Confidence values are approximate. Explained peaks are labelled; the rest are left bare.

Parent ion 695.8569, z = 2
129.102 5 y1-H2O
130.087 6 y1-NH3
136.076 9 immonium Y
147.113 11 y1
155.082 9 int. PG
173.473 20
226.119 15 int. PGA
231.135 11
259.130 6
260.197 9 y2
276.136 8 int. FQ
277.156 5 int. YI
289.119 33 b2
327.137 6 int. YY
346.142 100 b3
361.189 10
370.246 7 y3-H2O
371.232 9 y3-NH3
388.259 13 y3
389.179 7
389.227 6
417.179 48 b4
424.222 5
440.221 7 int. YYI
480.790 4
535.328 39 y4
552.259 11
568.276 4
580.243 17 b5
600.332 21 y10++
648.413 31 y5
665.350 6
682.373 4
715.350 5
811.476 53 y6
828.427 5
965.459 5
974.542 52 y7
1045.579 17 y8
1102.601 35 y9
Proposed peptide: (fo)-YPGAYYIFQIK
Confidence in the match: fairly confident
Lower-ranked matches: none close
Mods: formylation on the N-terminus
Elemental formula: C70H95N13O17
Monoisotopic mass: 1389.6969 Da
Precursor mass error: +1.7 ppm
Matched intensity: 84%
Backbone bonds with an ion: 10 of 10

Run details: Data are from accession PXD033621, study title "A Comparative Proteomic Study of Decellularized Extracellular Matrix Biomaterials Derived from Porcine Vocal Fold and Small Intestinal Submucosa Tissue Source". The specimen is from Sus scrofa. The sample: material: vocal fold; treatment: decellularized. Protease for the digest: trypsin. The data come from Orbitrap Fusion.